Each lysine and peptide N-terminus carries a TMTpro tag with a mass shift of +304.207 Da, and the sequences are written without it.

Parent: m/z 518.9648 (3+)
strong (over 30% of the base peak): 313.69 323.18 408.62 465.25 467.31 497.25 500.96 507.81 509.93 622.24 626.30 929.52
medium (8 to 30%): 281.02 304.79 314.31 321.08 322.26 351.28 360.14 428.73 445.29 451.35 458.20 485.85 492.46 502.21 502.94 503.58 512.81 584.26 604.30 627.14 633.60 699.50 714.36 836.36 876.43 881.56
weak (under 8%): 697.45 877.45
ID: TESPPLPASVPR
How sure: 0.90
Modified residues: only the fixed ones; Theoretical neutral mass: 1553.8738 Da; Matched intensity: 43%; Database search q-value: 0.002; Protein: ATP-dependent DNA helicase Q5 (Recql5, Q8VID5); Location: 771-782
Identified fragments: 458.20 y4 | 626.30 y6 | 313.69 y6(2+) | 836.36 y8 | 467.31 y9(2+) | 622.24 b3 | 929.52 b6 | 465.25 b6(2+) | 304.79 y6-18(2+) | 604.30 b3-18 | 627.14 y6 isotope

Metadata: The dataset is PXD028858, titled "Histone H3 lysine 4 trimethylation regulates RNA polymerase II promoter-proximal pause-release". The sample was taken from Mus musculus. Conditions of this sample: strain: E14 embryonic stem cells, DPY30-mAID; material: cells; extract: immunoprecipitate; mixed conditions: vehicle (DMSO) 0 h and auxin 8 h; anti-RNA polymerase II and IgG control pull-downs. Digestion of the proteins employed trypsin. Recorded with CID fragmentation (instrument: Orbitrap Fusion Lumos). The fragment scans are low resolution (about ±0.5 m/z).